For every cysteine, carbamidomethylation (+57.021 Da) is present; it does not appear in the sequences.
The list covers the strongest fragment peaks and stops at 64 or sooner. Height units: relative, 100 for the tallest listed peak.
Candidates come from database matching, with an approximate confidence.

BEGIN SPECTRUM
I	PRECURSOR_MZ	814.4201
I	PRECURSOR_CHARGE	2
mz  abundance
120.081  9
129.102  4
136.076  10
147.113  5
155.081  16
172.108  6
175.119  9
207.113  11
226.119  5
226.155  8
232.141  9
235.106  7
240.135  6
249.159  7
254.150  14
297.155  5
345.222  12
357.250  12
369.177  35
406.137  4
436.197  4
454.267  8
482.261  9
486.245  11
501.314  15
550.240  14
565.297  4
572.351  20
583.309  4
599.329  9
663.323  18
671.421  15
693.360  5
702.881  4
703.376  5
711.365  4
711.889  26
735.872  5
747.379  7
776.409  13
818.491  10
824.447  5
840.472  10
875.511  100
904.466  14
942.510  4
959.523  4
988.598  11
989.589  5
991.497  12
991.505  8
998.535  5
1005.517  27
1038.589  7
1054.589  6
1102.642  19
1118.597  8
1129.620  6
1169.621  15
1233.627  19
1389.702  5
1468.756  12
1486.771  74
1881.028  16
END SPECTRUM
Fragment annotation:
  175.119 y1 +R
  232.141 y2 +G
  345.222 y3 +I
  501.314 y5 +GV
  572.351 y6 +A
  671.421 y7 +V
  818.491 y8 +F
  875.511 y9 +G
  988.598 y10 +I
  1102.642 y11 +N
  235.106 b2 +SF
  207.113 a2
  406.137 SGM[Oxidation]N internal
  120.081 immonium F
Sequence: SFSGM[Oxidation]NIGFVAGVIGR, 99%
Modified residues: oxidation on M5 | Formula: C72H114N20O21S | Calculated monoisotopic mass: 1626.8188 Da | Error: +4.2 ppm | Explained intensity: 31% | Bonds covered: 11 of 15 | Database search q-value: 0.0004 | Protein's organism: Sordaria macrospora | Residues whose order the peaks leave open: S1-F2, S3-M5, G12-V13

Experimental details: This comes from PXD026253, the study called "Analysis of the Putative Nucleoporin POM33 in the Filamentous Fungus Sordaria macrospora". Sample from Sordaria macrospora. Sample details: material: mycelium; medium: biomalt maize medium (BMM), liquid; time: 3 days growth; extract: anti-TagRFP-T pulldown, in-gel tryptic digest. Proteins were proteolysed with trypsin. Spectrometer: Q Exactive HF. The peak lists were processed by MaxQuant, which moves fragments of known charge to their 1+ m/z.